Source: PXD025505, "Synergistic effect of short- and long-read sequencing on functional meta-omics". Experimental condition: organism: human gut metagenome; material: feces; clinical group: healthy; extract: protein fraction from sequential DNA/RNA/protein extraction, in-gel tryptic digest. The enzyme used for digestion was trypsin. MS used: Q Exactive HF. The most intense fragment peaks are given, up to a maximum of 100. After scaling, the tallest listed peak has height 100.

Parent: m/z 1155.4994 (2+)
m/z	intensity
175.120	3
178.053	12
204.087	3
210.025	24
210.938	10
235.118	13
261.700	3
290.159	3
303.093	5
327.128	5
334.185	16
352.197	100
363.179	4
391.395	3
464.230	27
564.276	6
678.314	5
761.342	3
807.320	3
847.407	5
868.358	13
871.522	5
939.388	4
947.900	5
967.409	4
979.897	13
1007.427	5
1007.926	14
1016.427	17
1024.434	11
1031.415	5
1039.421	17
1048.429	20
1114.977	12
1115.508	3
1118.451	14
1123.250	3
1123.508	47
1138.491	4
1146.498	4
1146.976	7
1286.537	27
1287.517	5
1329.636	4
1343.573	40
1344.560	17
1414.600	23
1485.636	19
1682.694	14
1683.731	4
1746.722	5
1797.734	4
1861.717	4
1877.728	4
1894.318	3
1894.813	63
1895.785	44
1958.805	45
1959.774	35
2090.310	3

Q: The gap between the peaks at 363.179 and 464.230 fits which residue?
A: Gap: 101.051 | Match: threonine (T) | Residue mass: 101.048

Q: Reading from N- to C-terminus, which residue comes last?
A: The residue is arginine (R).

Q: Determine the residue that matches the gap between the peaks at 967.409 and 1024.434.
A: The spacing of 57.025 matches glycine (G), whose residue mass is 57.021.

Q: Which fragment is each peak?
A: y(1) +R 175.120, y(3) +MG 363.179, y(4) +T 464.230, y(8) 868.358, y(9) +Y 1031.415, y(10) +S 1118.451, y(12) +PA 1286.537, y(13) +G 1343.573, y(14) +A 1414.600, y(15) +A 1485.636, y(17) +NM[+15.9949] 1746.722, y(18) +D 1861.717, y(19) +P 1958.805, y(19)^2 979.897, y(20)^2 +H 1048.429, b(3) +TLH 352.197, b(5) +PD 564.276, b(6) +N 678.314, b(9) +M[+15.9949]AA 967.409, b(10) +G 1024.434, y(18)-CH4SO 1797.734, y(19)-CH4SO^2 947.900, y(20)-CH4SO^2 1016.427, y(20)-H2O^2 1039.421, b(3)-H2O 334.185, b(10)-NH3 1007.427, b(16)-NH3^2 807.320, precursor-H2O^2 1146.498, precursor-NH3^2 1146.976, internal HP 235.118, internal PDN 327.128

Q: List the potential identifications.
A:
* TLHPDNM[+15.9949]AAGPASYGMTDTMGR, probability 0.99

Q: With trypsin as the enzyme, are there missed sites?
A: None.